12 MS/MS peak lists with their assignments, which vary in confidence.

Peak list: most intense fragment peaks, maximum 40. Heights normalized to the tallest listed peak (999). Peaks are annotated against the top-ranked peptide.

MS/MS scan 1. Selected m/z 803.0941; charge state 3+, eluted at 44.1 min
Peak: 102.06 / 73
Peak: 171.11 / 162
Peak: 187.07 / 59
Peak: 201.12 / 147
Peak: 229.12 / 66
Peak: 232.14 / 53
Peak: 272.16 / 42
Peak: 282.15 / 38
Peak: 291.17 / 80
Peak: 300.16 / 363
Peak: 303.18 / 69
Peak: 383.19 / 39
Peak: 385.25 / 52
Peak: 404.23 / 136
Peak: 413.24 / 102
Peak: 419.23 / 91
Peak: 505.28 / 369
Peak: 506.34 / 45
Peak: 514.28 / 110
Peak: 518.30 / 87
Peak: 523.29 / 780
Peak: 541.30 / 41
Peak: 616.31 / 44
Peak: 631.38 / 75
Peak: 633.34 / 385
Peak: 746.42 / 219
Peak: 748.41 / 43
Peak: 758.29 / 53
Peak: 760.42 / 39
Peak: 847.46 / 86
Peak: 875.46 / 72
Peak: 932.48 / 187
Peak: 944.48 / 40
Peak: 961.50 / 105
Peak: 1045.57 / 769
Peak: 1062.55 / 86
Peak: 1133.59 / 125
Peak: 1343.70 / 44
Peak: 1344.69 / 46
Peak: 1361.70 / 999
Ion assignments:
mz,ion
102.06,a1
171.11,LG internal
187.07,GE internal
232.14,y2
282.15,LGE-H2O internal
300.16,LGE internal
303.18,y3
404.23,y4
413.24,LGEL internal
505.28,y5
514.28,y10-H2O 2+
523.29,y10 2+
616.31,y6-NH3
633.34,y6
746.42,y7
875.46,y8
932.48,y9
1045.57,y10
1344.69,b12-H2O
Peptide: [Acetyl]-SKAEAEALYQTKLGELQTTAGR
Estimated confidence: 0.90
Protein match: Keratin, type II cytoskeletal 3 (KRT3, P12035) | Precursor neutral mass: 2406.260 Da

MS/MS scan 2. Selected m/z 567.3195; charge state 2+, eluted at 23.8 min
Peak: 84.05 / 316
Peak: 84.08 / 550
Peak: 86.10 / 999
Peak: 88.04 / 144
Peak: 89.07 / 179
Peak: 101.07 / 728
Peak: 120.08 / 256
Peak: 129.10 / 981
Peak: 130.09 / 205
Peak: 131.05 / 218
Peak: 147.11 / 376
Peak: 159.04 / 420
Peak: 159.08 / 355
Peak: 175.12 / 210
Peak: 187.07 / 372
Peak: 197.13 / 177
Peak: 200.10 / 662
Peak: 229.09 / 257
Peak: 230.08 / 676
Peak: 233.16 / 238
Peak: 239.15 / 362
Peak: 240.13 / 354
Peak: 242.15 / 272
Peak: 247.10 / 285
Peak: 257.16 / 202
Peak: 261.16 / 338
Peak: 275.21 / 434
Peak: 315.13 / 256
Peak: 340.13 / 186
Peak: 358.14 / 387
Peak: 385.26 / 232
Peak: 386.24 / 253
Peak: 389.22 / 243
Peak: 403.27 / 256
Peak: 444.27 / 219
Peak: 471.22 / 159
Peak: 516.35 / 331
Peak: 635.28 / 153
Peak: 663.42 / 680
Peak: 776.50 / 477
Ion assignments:
mz,ion
84.05,imm Q-NH3
84.08,imm K-NH3
86.10,imm L/I
88.04,imm D
101.07,imm Q
120.08,imm F
129.10,y1-H2O
130.09,y1-NH3
131.05,a1
147.11,y1
159.04,b1
200.10,AQ internal
230.08,b2
233.16,IF-CO internal
242.15,QI internal
257.16,QK internal
261.16,IF internal
275.21,y2
340.13,b3-H2O
358.14,b3
385.26,y3-H2O
386.24,y3-NH3
389.22,QIF internal
403.27,y3
444.27,y7-NH3 2+
471.22,b4
516.35,y4
663.42,y5
776.50,y6
Peptide: [Carbamyl]-DAQIFIQKK
Estimated confidence: 0.99
Protein match: Catalase (CAT, P04040) | Precursor neutral mass: 1132.624 Da

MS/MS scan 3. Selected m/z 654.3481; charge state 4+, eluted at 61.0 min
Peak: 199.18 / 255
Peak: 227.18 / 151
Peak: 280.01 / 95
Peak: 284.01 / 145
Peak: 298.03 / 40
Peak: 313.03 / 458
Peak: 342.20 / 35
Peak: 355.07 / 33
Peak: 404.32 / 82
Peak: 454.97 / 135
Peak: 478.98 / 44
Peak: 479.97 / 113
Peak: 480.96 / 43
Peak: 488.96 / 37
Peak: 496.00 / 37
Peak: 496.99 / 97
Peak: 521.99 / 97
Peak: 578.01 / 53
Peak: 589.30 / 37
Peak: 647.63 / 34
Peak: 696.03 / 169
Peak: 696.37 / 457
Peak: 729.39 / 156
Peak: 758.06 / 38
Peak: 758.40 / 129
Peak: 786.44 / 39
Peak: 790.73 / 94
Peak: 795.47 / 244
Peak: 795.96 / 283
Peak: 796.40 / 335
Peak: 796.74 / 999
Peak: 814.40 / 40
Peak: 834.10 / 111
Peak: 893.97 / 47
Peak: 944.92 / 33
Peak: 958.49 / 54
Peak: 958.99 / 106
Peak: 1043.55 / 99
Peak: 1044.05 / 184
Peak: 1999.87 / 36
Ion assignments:
mz,ion
199.18,a2
227.18,b2
342.20,b3
696.03,y19 3+
696.37,y19 3+ isotope
758.06,y21 3+
758.40,y21 3+ isotope
796.40,y22 3+
834.10,y23 3+
893.97,y16 2+
958.49,y17 2+
958.99,y17 2+ isotope
1043.55,y19 2+
1044.05,y19 2+ isotope
Peptide: ILDSVGIEADDDRLNKVISELNGK as its M+1 isotope
Estimated confidence: 0.80
Competing matches: ILDSVGIEADDDRLNKVISELN[Deamidated]GK (0.05)
Protein match: Large ribosomal subunit protein P2 (RPLP2, P05387) | Precursor neutral mass: 2613.363 Da (M+1 peak)

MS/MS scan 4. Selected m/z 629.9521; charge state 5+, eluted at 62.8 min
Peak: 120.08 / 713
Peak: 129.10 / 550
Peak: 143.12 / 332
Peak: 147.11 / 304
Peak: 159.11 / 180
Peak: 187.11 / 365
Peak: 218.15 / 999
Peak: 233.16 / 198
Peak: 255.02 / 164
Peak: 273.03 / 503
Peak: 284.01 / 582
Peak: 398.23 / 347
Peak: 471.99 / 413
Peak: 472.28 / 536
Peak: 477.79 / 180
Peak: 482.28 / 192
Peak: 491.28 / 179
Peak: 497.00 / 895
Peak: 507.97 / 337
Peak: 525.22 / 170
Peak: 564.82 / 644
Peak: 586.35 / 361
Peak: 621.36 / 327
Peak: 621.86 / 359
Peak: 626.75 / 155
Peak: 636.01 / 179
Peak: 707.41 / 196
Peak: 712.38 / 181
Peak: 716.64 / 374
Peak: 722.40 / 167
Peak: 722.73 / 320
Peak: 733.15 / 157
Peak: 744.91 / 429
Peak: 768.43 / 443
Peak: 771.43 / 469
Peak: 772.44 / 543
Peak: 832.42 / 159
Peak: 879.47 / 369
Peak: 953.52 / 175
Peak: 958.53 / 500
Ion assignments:
mz,ion
120.08,imm F
129.10,y1-H2O
143.12,a2
147.11,y1
218.15,y2
398.23,b7 2+
482.28,b9-H2O 2+
491.28,b9 2+
564.82,b10 2+
586.35,y10 2+
621.36,b11 2+
621.86,b11 2+ isotope
707.41,y12 2+
722.40,y18 3+
722.73,y18 3+ isotope
832.42,y7
879.47,y15 2+
Peptide: GLLHRAFSVFLFNTENKLLLQQRSDAK
Estimated confidence: 0.90
Protein match: Isopentenyl-diphosphate Delta-isomerase 1 (IDI1, Q13907) | Precursor neutral mass: 3144.724 Da

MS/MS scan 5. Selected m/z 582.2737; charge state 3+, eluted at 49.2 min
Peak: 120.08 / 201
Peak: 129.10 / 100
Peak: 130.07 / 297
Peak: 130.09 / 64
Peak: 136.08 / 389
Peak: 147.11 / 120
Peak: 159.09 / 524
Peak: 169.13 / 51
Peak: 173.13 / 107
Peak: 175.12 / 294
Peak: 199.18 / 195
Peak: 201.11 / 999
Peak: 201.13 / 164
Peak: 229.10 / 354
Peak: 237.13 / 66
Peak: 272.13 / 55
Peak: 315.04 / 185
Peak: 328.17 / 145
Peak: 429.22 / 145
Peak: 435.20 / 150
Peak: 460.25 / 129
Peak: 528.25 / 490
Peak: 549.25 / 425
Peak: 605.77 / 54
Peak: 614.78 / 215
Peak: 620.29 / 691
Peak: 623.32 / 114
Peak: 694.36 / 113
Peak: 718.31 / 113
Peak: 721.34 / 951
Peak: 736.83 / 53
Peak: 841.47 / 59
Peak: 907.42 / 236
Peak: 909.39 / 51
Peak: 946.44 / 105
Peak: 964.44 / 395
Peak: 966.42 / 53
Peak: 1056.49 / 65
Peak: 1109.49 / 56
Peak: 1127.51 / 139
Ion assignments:
mz,ion
136.08,imm Y
159.09,imm W
175.12,y1
435.20,y3
549.25,y4
605.77,y10-H2O 2+
614.78,y10 2+
620.29,y5
721.34,y6
907.42,y7
964.44,y8
1109.49,y9-H2O
1127.51,y9
Peptide: [Acetyl]-TSAKSTYGWTANMER
Estimated confidence: 0.98
Protein match: Putative heat shock protein HSP 90-alpha A4 (HSP90AA4P, Q58FG1) | Precursor neutral mass: 1743.799 Da

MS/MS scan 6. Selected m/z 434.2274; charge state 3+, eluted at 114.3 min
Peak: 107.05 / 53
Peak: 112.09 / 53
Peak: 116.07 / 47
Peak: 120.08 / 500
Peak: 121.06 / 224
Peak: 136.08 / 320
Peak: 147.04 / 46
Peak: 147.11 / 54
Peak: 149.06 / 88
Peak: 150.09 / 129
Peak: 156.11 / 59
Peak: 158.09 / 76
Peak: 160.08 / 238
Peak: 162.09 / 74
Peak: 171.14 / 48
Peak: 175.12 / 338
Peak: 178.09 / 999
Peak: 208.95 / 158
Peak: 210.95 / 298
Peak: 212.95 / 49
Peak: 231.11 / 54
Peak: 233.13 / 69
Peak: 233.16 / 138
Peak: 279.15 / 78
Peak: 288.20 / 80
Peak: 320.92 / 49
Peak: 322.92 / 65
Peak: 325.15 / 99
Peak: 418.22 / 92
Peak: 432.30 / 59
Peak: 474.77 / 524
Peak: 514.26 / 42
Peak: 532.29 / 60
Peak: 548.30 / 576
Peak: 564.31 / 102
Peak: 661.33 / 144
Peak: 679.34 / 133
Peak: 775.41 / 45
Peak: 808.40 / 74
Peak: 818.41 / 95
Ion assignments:
mz,ion
112.09,imm R-NH3
120.08,imm F
136.08,imm Y
158.09,y1-NH3
175.12,y1
178.09,a1
288.20,y2
325.15,a2
418.22,y6 2+
474.77,y7 2+
514.26,IRDE internal
532.29,FIRD internal
548.30,y8 2+
564.31,y4
661.33,y5-H2O
679.34,y5
818.41,y6-NH3
Peptide: [Acetyl]-YFIRDEFLR
Estimated confidence: 0.99
Protein match: Guanine nucleotide-binding protein G(s) subunit alpha isoforms short (GNAS, P63092) | Precursor neutral mass: 1299.660 Da

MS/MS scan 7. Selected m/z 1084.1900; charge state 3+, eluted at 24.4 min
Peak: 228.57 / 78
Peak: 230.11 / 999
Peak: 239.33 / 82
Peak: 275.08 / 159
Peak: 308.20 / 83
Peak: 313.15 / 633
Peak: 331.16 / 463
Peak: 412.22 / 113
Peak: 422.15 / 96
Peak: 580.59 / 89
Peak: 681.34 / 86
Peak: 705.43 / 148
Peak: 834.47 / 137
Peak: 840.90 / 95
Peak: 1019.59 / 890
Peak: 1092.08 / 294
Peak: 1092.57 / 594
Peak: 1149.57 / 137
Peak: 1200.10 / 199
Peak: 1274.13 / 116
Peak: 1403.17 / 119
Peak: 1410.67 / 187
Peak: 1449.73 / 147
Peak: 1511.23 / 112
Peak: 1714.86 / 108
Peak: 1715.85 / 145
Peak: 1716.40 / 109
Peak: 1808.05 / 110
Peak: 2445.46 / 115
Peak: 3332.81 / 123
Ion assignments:
mz,ion
230.11,b2
275.08,C[Carbamidomethyl]N internal
313.15,b3-H2O
331.16,b3
412.22,b4-H2O
422.15,C[Carbamidomethyl]NF internal
705.43,y6
834.47,y7
1019.59,y9
1092.08,y19 2+
1149.57,y20 2+
1200.10,y21 2+
1410.67,y24 2+
1449.73,y12
1714.86,y14
Peptide: TQTVC[Carbamidomethyl]NFTDGALVQHQEWDGKESTITRK as its M+1 isotope
Estimated confidence: 0.85
Precursor neutral mass: 3249.548 Da (M+1 peak)

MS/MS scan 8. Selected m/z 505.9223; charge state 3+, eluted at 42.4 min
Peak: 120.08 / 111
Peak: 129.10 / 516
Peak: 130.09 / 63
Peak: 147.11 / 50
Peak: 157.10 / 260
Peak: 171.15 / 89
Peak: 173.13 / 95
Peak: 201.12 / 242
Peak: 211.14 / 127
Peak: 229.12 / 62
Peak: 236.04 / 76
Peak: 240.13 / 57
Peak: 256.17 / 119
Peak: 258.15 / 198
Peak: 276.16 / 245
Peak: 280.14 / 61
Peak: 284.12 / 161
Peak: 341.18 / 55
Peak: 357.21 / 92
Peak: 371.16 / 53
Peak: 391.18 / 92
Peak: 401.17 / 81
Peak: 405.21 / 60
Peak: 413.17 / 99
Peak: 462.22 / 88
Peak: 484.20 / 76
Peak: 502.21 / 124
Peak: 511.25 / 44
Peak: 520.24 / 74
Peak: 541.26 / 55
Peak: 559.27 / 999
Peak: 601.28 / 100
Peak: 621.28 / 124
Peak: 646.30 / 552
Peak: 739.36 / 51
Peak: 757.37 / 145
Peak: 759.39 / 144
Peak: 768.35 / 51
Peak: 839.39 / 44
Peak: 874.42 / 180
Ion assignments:
mz,ion
129.10,a2
130.09,y1-NH3
147.11,y1
157.10,b2
173.13,VT-CO internal
201.12,VT internal
229.12,LD internal
256.17,b3
258.15,y2-H2O
276.16,y2
280.14,y5 2+
284.12,PAD internal
357.21,b4
371.16,SPAD internal
391.18,y3
401.17,N[Deamidated]GLD internal
413.17,PADE internal
462.22,y4
511.25,b6-H2O
541.26,y5-H2O
559.27,y5
646.30,y6
739.36,b8-H2O
757.37,b8
759.39,y7
874.42,y8
Peptide: GVVTN[Deamidated]GLDLSPADEK
Estimated confidence: 0.99
Protein match: Neurofilament medium polypeptide (NEFM, P07197) | Precursor neutral mass: 1514.745 Da

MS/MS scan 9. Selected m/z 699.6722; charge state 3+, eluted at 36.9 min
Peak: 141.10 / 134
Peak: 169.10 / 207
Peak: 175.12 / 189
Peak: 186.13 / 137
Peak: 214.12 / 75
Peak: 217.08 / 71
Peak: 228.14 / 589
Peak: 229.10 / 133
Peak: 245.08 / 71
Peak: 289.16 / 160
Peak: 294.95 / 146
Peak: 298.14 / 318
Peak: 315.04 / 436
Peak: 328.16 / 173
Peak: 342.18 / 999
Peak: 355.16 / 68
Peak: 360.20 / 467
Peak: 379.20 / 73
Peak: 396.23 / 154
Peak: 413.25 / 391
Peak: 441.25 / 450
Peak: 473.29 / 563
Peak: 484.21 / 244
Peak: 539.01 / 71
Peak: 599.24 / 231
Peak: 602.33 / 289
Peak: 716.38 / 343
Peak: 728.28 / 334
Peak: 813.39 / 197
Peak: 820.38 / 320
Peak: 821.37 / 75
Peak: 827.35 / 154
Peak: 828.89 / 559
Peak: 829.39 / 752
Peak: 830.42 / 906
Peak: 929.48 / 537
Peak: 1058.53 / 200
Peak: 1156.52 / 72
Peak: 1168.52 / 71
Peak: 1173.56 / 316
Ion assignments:
mz,ion
141.10,PA-CO internal
169.10,PA internal
175.12,y1
186.13,NV-CO internal
214.12,NV internal
217.08,EN[Deamidated]-CO internal
228.14,b2
229.10,NN internal
245.08,EN[Deamidated] internal
289.16,y2
298.14,PAE internal
328.16,NNV internal
342.18,b3
355.16,PAEG internal
360.20,y3
413.25,a4
441.25,b4
473.29,y4
484.21,PAEGE internal
599.24,PAEGEN[Deamidated] internal
602.33,y5
716.38,y6
813.39,y7-NH3
820.38,y15-NH3 2+
828.89,y15 2+
829.39,y15 2+ isotope
830.42,y7
929.48,y8
1058.53,y9
1156.52,y10-NH3
1168.52,b11
1173.56,y10
Peptide: INNVPAEGEN[Deamidated]EVNNELANR
Estimated confidence: 0.99
Protein match: CYFIP-related Rac1 interactor B (CYRIB, Q9NUQ9) | Precursor neutral mass: 2095.995 Da

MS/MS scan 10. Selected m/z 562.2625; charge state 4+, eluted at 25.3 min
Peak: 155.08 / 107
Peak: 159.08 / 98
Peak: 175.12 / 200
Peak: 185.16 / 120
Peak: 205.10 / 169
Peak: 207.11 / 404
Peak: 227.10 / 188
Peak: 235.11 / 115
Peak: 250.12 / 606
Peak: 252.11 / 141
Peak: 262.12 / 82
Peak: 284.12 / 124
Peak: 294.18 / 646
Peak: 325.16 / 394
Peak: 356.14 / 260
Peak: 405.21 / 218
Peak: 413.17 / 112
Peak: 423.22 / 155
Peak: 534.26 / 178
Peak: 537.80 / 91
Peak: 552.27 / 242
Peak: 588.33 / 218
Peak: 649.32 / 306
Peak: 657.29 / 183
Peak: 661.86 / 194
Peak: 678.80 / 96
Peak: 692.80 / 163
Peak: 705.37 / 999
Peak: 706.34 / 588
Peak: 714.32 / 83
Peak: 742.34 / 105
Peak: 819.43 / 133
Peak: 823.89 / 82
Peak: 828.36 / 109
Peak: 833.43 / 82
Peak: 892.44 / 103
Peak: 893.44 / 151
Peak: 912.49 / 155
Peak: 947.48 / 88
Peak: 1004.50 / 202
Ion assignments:
mz,ion
252.11,HGG internal
284.12,GPE internal
294.18,y2
325.16,y5 2+
356.14,PEE internal
405.21,y3-H2O
413.17,GPEE internal
423.22,y3
534.26,y4-H2O
552.27,y4
649.32,y5
706.34,y6
714.32,b13 2+
819.43,y7
823.89,y15 2+
892.44,y16 2+
947.48,y9
1004.50,y10
Peptide: [Carbamyl]-ASFNHFDKDHGGALGPEEFK
Estimated confidence: 0.99
Protein match: Alpha-actinin-4 (ACTN4, O43707) | Precursor neutral mass: 2245.021 Da

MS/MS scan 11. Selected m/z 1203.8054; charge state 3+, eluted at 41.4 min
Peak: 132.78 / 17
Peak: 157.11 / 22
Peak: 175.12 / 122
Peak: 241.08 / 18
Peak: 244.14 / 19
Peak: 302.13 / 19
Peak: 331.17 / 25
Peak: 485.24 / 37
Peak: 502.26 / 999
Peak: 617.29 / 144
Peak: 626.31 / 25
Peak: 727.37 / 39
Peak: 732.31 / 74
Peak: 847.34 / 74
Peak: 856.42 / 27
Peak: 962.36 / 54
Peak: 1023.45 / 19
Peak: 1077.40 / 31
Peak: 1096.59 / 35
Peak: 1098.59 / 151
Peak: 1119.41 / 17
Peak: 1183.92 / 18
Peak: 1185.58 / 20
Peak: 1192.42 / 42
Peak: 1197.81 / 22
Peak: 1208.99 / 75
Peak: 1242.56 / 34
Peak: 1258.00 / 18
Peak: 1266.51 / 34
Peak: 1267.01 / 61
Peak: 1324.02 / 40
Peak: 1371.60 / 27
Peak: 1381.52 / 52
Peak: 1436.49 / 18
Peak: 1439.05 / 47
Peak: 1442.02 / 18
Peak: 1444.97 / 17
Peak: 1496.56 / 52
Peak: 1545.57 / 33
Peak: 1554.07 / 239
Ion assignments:
mz,ion
157.11,y1-H2O
175.12,y1
244.14,b2
331.17,b3
485.24,y4-NH3
502.26,y4
617.29,y5
727.37,b7
732.31,y6
847.34,y7
856.42,b8
962.36,y8
1077.40,y9
1119.41,y18 2+
1183.92,y19 2+
1192.42,y10
1197.81,precursor-NH3 3+
1208.99,b20 2+
1242.56,b11
1258.00,b21-NH3 2+
1266.51,b21 2+
1267.01,b21 2+ isotope
1324.02,b22 2+
1371.60,b12
1381.52,b23 2+
1436.49,y12
1439.05,b24 2+
1496.56,b25 2+
1545.57,b26-NH3 2+
1554.07,b26 2+
Peptide: RSSPGLEEQEEEREEEEEEDDDDDDDPTER as its M+1 isotope
Estimated confidence: 0.90
Protein match: Immunoglobulin superfamily member 3 (IGSF3, O75054) | Precursor neutral mass: 3608.394 Da (M+1 peak)

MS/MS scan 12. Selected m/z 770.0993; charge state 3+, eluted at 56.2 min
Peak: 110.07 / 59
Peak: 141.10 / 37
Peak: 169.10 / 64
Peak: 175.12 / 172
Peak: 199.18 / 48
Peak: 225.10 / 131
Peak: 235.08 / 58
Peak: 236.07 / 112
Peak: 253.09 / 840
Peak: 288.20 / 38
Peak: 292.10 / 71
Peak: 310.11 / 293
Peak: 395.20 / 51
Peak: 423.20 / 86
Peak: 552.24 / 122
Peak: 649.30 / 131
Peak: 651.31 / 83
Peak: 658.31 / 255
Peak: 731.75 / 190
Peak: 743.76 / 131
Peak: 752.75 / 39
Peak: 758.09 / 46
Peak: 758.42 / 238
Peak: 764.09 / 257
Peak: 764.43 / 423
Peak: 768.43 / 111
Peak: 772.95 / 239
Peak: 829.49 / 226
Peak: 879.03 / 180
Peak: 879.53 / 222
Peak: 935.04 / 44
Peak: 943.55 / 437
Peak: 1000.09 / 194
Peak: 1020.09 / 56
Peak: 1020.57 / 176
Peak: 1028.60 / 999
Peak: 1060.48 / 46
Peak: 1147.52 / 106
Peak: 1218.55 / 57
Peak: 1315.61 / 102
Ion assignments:
mz,ion
110.07,imm H
175.12,y1
225.10,a2
235.08,b2-H2O
253.09,b2
292.10,b3-H2O
310.11,b3
395.20,a4
423.20,b4
552.24,b5
651.31,b6
731.75,y19 3+
764.09,precursor-H2O 3+
764.43,precursor-NH3 3+
772.95,y13 2+
829.49,y14 2+
879.03,y15 2+
879.53,y15 2+ isotope
935.04,y16-NH3 2+
943.55,y16 2+
1000.09,y17 2+
1020.09,y18-NH3 2+
1028.60,y18 2+
Peptide: DHGLEVLGLVRVPLYTQKDR
Estimated confidence: 0.90
Protein match: Tudor-interacting repair regulator protein (NUDT16L1, Q9BRJ7) | Precursor neutral mass: 2307.276 Da

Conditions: Sample: Homo sapiens. Cleavage enzyme: trypsin. The experiment used HCD for fragmentation.